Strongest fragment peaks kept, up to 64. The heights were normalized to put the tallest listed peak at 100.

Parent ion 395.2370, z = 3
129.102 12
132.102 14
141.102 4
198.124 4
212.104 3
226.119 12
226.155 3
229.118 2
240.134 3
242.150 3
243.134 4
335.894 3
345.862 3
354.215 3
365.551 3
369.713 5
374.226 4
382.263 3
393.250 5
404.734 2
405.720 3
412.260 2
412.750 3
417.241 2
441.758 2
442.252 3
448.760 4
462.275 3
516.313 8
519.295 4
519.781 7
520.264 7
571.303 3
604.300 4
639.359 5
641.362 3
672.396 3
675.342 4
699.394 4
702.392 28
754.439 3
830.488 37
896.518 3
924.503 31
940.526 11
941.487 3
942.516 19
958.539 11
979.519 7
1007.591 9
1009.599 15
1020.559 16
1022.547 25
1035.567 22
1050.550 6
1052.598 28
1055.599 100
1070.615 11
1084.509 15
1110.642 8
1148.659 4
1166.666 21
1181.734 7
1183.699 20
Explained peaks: y1 132.10; int PQ-CO 198.12; int PQ 226.12; b2 226.16; int VE 229.12; y2-H2O 243.13; b3 354.22; b6 2+ 412.75; y4 516.31; y8-H2O 2+ 519.30; y5 702.39; y6 830.49; y7 958.54; b8-NH3 1035.57; b8 1052.60; y8 1055.60; precursor 1183.70
Interpretation: KPQKWRVEI
Confidence in the match: 0.99
Monoisotopic mass: 1182.6873 Da
Error: +1.6 ppm
Share of listed intensity explained: 48%
Backbone bonds with an ion: 7 of 8
Source protein: Protein zwilch homolog (ZWILCH, Q9H900)
Taxon: Homo sapiens
Order taken from the database: V7-E8

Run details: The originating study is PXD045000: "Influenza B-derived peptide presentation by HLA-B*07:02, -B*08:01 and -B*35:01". Taxonomy: Homo sapiens. There was no protease digestion in this experiment. The measurements were made on Q Exactive.